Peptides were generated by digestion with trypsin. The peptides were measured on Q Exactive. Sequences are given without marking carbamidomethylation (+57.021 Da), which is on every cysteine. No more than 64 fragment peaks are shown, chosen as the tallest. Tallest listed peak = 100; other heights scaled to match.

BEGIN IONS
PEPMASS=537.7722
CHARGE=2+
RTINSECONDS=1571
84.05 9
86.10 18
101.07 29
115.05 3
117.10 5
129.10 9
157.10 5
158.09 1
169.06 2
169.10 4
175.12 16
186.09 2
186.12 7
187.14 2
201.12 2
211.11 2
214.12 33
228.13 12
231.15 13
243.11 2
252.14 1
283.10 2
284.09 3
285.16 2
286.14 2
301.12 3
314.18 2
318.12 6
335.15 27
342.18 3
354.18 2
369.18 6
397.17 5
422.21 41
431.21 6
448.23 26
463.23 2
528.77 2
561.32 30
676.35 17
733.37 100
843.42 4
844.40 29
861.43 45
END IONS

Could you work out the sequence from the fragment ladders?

The precursor has m/z 537.7722 and charge 2+, which gives a neutral mass of 1073.530 Da.

Here is the y series, read from the C-terminus and starting from water plus a proton (19.018):
y1 175.12: +156.10 = R
y2 335.15: +160.03 = C(+57.02)
y3 448.23: +113.08 = L/I
y4 561.32: +113.09 = L/I
y5 676.35: +115.03 = D
y6 733.37: +57.02 = G
y7 861.43: +128.06 = Q
End of the y ladder to MH+: 213.11 = a gap (could be G + R, or N + V, in either order)

The b ladder begins at 1.007 (a proton) and is read from the N-terminus:
b? 115.05: +114.04 = perhaps N, or G + G
b? 214.12: +99.07 = V
b? 342.18: +128.06 = Q

Result: <gap 114.04>VQGDLLCR, incomplete where a mass is shown. Mass does not tell L from I, so L stands for either.

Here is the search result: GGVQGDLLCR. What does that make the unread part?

114.04: GG, 114.043 by calculation
The peptide's calculated mass is 1073.529 Da.

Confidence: very high
Labelled peaks: 175.12 (y1) | 335.15 (y2) | 448.23 (y3) | 561.32 (y4) | 676.35 (y5) | 733.37 (y6) | 861.43 (y7) | 431.21 (y7++) | 115.05 (b2) | 214.12 (b3) | 342.18 (b4) | 158.09 (y1-NH3) | 318.12 (y2-NH3) | 843.42 (y7-H2O) | 844.40 (y7-NH3) | 422.21 (y7-H2O++) | 186.12 (a3) | 314.18 (a4) | 528.77 (parent-H2O++) | 129.10 (internal GV-CO) | 157.10 (internal GV) | 186.09 (internal QG) | 228.13 (internal VQ) | 285.16 (internal GVQ) | 286.14 (internal GDL) | 301.12 (internal QGD) | 84.05 (immonium Q-NH3) | 86.10 (immonium L/I) | 101.07 (immonium Q)